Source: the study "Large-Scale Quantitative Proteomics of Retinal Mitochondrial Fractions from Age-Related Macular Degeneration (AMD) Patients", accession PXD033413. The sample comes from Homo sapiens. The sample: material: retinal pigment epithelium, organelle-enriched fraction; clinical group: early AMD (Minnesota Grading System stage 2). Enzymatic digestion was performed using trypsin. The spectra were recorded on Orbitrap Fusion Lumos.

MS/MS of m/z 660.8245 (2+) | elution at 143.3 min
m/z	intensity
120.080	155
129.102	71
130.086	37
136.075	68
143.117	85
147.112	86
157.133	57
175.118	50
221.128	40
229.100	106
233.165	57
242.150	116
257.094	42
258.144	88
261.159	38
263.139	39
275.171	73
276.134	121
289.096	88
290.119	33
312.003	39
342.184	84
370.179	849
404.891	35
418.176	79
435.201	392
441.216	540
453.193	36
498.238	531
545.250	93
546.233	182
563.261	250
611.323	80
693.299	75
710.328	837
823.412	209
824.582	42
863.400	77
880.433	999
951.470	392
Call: C[Pyro-carbamidomethyl]LLAGLFQC[Carbamidomethyl]QK (leaning, 75%)
Annotated peaks: y7 880.433, b3 370.179, y5 710.328, b4 441.216, b5 498.238, y3 435.201, y8 951.470, y4 563.261, y6 823.412, y4-NH3 546.233, immonium F 120.080, internal-FQ 276.134, internal-LAG 242.150, a2 229.100, y4-H2O 545.250, internal-QC[Carbamidomethyl] 289.096, y2-NH3 258.144, y1 147.112, a3 342.184, b6 611.323, y3-NH3 418.176, y7-NH3 863.400, y5-NH3 693.299, y2 275.171, y1-H2O 129.102, internal-LF-CO 233.165, b2 257.094, internal-LF 261.159, y1-NH3 130.086